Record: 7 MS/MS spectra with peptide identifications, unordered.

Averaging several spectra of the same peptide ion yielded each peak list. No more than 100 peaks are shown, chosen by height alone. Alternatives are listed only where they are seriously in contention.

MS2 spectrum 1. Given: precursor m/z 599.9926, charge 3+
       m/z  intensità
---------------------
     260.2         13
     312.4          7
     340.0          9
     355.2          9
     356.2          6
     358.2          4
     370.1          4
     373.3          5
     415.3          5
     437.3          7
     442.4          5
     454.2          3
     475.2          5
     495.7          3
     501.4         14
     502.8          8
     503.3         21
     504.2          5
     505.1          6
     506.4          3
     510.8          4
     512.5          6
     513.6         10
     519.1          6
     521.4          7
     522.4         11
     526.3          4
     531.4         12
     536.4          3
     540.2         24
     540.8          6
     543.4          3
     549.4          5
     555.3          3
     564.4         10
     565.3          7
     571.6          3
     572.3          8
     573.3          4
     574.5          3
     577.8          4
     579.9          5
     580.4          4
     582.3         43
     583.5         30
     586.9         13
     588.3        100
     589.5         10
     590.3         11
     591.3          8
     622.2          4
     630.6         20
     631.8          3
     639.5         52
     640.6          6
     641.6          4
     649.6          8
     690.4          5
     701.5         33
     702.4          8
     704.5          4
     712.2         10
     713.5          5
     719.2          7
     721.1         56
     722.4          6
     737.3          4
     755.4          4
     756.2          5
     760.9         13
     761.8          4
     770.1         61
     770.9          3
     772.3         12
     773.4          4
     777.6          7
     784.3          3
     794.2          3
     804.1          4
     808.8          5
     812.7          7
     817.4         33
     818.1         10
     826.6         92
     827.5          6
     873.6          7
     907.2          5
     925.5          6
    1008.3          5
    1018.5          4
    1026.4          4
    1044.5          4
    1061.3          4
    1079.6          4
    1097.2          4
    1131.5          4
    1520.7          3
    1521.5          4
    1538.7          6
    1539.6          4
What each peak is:
| m/z | ion |
|---|---|
| 260.2 | y2 +IK |
| 373.3 | y3 +L |
| 501.4 | y4 +Q |
| 588.3 | y5 +S |
| 701.5 | y6 +L |
| 772.3 | y7 +A |
| 873.6 | y8 +T |
| 437.3 | y8²⁺ |
| 522.4 | y10²⁺ +GL |
| 639.5 | y12²⁺ +SF |
| 721.1 | y13²⁺ +Y |
| 777.6 | y14²⁺ +I |
| 358.2 | b3 +EDI |
| 521.4 | b4 +Y |
| 925.5 | b8 |
| 1026.4 | b9 +T |
| 649.6 | b12²⁺ +ALS |
| 1538.7 | b14 +QL |
| 770.1 | b14²⁺ |
| 826.6 | b15²⁺ +I |
| 355.2 | y3-H2O |
| 586.9 | y11-H2O²⁺ |
| 630.6 | y12-H2O²⁺ |
| 503.3 | b4-H2O |
| 590.3 | b5-H2O |
| 737.3 | b6-H2O |
| 540.2 | b10-H2O²⁺ |
| 760.9 | b14-H2O²⁺ |
| 817.4 | b15-H2O²⁺ |
| 513.6 | b9²⁺ or y10-H2O²⁺ |
| 504.2 | b4-H2O isotope |
| 702.4 | y6 isotope |
| 773.4 | y7 isotope |
| 1539.6 | b14 isotope |
Peptide candidates:
* EDIYSFGLTALSQLIK	99%
Modifications: none
Explained intensity: 63%
Backbone bonds with an ion: 12 of 15
Source protein: Hydroxymethylglutaryl-CoA synthase (hcs1, P54874)
Location: 54-69

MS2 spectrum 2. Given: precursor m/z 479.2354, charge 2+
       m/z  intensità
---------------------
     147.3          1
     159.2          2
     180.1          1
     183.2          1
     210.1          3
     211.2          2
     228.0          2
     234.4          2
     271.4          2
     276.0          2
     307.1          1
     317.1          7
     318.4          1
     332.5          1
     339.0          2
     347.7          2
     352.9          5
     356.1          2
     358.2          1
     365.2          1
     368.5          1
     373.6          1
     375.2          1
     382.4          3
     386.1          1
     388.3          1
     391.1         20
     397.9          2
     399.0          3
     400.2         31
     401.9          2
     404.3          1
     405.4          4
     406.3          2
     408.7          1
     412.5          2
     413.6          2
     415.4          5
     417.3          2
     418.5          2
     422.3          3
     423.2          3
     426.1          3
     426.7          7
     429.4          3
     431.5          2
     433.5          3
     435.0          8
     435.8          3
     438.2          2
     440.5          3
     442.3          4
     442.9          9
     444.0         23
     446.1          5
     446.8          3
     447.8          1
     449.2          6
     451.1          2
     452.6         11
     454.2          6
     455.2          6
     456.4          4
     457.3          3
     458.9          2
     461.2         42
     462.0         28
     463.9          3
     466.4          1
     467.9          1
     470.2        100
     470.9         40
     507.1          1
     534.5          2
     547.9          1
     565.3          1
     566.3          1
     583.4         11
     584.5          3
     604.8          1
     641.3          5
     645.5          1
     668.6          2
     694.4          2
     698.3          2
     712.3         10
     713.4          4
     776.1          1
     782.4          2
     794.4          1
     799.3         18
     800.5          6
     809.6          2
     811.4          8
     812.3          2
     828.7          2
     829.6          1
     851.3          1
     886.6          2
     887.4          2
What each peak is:
| m/z | ion |
|---|---|
| 317.1 | y3 +GLK |
| 454.2 | y4 +H |
| 583.4 | y5 +E |
| 712.3 | y6 +E |
| 799.3 | y7 +S |
| 400.2 | y7²⁺ |
| 444.0 | y8²⁺ +S |
| 641.3 | b6 |
| 698.3 | b7 +G |
| 811.4 | b8 +L |
| 391.1 | y7-H2O²⁺ |
| 470.2 | p-H2O²⁺ |
| 584.5 | y5 isotope |
| 713.4 | y6 isotope |
| 812.3 | b8 isotope |
Peptide candidates:
* ASSEEHGLK	99%
Modifications: none
Explained intensity: 44%
Backbone bonds with an ion: 8 of 8
Source protein: L-2-aminoadipate reductase (lys1, P40976)
Location: 1039-1047

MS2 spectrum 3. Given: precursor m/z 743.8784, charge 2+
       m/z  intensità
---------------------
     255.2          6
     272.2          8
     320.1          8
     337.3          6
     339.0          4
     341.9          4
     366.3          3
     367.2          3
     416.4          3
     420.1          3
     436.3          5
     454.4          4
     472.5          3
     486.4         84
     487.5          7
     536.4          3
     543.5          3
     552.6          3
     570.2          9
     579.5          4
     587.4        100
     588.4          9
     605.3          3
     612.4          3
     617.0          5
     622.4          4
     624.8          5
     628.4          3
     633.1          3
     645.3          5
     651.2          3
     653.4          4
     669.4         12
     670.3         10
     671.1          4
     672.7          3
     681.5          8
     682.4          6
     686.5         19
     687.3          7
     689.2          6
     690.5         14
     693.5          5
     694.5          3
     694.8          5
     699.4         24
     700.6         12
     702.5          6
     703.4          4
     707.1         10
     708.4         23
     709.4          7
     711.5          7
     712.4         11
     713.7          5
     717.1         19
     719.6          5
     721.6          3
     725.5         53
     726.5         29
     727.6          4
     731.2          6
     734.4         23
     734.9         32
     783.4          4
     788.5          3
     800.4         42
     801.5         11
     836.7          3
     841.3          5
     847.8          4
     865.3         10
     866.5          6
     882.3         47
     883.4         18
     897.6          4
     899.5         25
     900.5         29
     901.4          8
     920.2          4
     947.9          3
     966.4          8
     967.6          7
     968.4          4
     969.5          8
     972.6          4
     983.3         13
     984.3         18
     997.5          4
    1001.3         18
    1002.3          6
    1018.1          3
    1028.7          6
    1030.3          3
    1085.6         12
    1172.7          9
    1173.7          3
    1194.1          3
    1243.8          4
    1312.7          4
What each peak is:
| m/z | ion |
|---|---|
| 486.4 | y4 |
| 587.4 | y5 +T |
| 686.5 | y6 +V |
| 800.4 | y7 +N |
| 899.5 | y8 +V |
| 1028.7 | y9 +E |
| 1085.6 | y10 +G |
| 1172.7 | y11 +S |
| 1243.8 | y12 +A |
| 900.5 | b9 |
| 1001.3 | b10 +T |
| 1312.7 | b13 +PLT |
| 570.2 | b6-H2O |
| 882.3 | b9-H2O |
| 669.4 | b7-H2O or y6-NH3 |
| 734.9 | p-H2O²⁺ |
| 487.5 | y4 isotope |
| 901.4 | b9 isotope |
| 1002.3 | b10 isotope |
| 1173.7 | y11 isotope |
Peptide candidates:
* ENASGEVNVTPLTR	99%
Modifications: none
Explained intensity: 45%
Backbone bonds with an ion: 10 of 13
Source protein: Kinesin-like protein tea2 (tea2, Q1MTQ1)
Location: 287-300

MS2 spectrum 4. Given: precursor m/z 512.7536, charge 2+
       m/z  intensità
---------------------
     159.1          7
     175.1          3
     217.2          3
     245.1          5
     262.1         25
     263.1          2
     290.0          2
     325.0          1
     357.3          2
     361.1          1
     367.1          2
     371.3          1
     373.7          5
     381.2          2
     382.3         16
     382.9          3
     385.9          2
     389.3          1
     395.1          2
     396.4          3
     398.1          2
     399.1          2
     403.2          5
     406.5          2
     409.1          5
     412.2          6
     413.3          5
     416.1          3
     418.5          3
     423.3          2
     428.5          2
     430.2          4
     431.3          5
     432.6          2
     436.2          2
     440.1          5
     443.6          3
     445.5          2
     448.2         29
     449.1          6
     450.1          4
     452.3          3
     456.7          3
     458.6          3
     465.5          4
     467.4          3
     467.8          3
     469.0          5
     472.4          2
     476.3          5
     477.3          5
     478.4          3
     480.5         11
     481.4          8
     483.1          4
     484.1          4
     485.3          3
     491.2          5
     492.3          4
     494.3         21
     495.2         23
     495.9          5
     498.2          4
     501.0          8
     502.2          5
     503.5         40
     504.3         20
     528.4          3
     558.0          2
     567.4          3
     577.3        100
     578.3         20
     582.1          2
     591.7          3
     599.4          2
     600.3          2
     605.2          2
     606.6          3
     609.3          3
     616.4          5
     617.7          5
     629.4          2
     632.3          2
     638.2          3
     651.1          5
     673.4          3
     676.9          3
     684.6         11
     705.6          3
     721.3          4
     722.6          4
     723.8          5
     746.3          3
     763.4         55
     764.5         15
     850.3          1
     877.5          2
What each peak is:
| m/z | ion |
|---|---|
| 175.1 | y1 +R |
| 577.3 | y5 |
| 763.4 | y6 +W |
| 382.3 | y6²⁺ |
| 877.5 | y7 +N |
| 448.2 | b3 +FNW |
| 430.2 | b3-H2O |
| 262.1 | b2 or y2 |
| 503.5 | p-H2O²⁺ |
| 159.1 | imm. W |
| 449.1 | b3 isotope |
| 578.3 | y5 isotope |
| 764.5 | y6 isotope |
Peptide candidates:
* FNWPAFSR	99%
Modifications: none
Explained intensity: 49%
Backbone bonds with an ion: 4 of 7
Source protein: CTP-dependent diacylglycerol kinase 1 (ptp4, P87170)
Location: 61-68

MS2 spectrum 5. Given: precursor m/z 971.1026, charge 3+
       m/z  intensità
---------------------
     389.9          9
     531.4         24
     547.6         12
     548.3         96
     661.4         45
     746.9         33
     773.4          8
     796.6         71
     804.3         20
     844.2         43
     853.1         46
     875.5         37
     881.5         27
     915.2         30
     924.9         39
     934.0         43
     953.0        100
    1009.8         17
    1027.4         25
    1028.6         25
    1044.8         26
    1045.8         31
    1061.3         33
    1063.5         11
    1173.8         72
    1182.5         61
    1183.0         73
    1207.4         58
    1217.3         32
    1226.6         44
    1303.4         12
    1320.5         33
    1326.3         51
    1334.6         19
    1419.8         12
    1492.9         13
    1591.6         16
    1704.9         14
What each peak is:
| m/z | ion |
|---|---|
| 548.3 | y5 |
| 661.4 | y6 +I |
| 875.5 | y8 +DV |
| 1063.5 | y10 +ST |
| 1207.4 | y12 +GS |
| 1320.5 | y13 +I |
| 1419.8 | y14 +V |
| 934.0 | y18²⁺ |
| 746.9 | b14²⁺ |
| 1591.6 | b15 +V |
| 796.6 | b15²⁺ |
| 1704.9 | b16 +I |
| 853.1 | b16²⁺ |
| 881.5 | b17²⁺ +G |
| 924.9 | b18²⁺ +S |
| 1183.0 | b23²⁺ |
| 1326.3 | b26²⁺ +SAE |
| 531.4 | y5-NH3 |
| 915.2 | b9-NH3 |
| 1027.4 | b10-H2O |
| 844.2 | b16-H2O²⁺ |
| 1173.8 | b23-H2O²⁺ |
| 1217.3 | b24-H2O²⁺ |
Peptide candidates:
* AGNPDTM[Oxidation]DNIGENM[Oxidation]VIGSSTDVISAENK	90%
Modifications: oxidation on M7 and oxidation on M14
Explained intensity: 68%
Backbone bonds with an ion: 10 of 27
Source protein: Urease (ure1, O00084)
Location: 367-394

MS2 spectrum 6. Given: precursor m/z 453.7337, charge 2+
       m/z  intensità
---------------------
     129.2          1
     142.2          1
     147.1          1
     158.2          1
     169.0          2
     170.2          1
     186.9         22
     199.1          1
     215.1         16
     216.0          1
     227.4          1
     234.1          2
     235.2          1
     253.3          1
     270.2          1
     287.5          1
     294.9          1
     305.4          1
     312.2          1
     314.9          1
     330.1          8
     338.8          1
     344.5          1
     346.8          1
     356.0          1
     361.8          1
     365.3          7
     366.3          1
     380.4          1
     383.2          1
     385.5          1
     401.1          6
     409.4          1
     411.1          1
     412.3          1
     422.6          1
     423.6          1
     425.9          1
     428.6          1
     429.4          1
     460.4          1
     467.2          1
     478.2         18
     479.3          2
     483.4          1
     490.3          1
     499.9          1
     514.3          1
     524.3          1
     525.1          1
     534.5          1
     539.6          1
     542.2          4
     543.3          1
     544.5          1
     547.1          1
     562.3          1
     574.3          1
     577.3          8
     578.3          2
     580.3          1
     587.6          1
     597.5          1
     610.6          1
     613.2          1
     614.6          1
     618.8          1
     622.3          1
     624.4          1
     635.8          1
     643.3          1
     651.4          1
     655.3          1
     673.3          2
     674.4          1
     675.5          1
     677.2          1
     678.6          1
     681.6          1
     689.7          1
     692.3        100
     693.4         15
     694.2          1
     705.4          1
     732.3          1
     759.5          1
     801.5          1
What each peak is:
| m/z | ion |
|---|---|
| 234.1 | y2 +SK |
| 365.3 | y3 +M |
| 478.2 | y4 +I |
| 577.3 | y5 +V |
| 692.3 | y6 +D |
| 215.1 | b2 +DV |
| 330.1 | b3 +D |
| 542.2 | b5 +VI |
| 673.3 | b6 +M |
| 186.9 | a2 |
| 401.1 | a4 |
| 366.3 | y3 isotope |
| 479.3 | y4 isotope |
| 543.3 | b5 isotope |
| 578.3 | y5 isotope |
| 674.4 | b6 isotope |
| 693.4 | y6 isotope |
Peptide candidates:
* DVDVIMSK	99%
Modifications: none
Explained intensity: 86%
Backbone bonds with an ion: 5 of 7
Source protein: Zuotin (zuo1, Q9Y7I8)
Location: 384-391

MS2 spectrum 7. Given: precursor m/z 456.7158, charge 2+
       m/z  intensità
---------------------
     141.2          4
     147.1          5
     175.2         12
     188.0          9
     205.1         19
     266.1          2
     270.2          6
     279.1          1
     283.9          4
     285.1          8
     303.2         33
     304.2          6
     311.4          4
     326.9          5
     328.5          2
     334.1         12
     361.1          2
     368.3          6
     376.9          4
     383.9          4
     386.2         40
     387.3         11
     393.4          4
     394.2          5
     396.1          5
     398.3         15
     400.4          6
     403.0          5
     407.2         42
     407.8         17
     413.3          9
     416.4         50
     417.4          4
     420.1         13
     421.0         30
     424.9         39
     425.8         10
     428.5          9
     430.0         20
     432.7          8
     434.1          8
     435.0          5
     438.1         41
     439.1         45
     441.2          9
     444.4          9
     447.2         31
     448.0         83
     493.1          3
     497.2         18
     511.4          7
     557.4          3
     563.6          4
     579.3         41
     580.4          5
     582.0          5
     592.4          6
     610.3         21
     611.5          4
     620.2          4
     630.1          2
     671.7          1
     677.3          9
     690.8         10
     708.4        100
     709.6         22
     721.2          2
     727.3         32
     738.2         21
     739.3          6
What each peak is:
| m/z | ion |
|---|---|
| 175.2 | y1 +R |
| 303.2 | y2 +Q |
| 416.4 | y3 +I |
| 579.3 | y4 +Y |
| 708.4 | y5 +E |
| 428.5 | y6²⁺ +M[Oxidation] |
| 205.1 | b2 +GM[Oxidation] |
| 334.1 | b3 +E |
| 497.2 | b4 +Y |
| 610.3 | b5 +I |
| 738.2 | b6 +Q |
| 398.3 | y3-H2O |
| 448.0 | p-H2O²⁺ |
| 417.4 | y3 isotope |
| 580.4 | y4 isotope |
| 709.6 | y5 isotope |
| 739.3 | b6 isotope |
Peptide candidates:
* GM[Oxidation]EYIQR	99%
Modifications: oxidation on M2
Explained intensity: 45%
Backbone bonds with an ion: 6 of 6
Source protein: SAGA complex/NuA4 acetyltransferase complex subunit Tra1 (tra1, Q9HFE8)
Location: 2051-2057

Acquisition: Sample source (organism): Schizosaccharomyces pombe. The experiment used CID for fragmentation. Fragment m/z values are accurate only to about 0.5.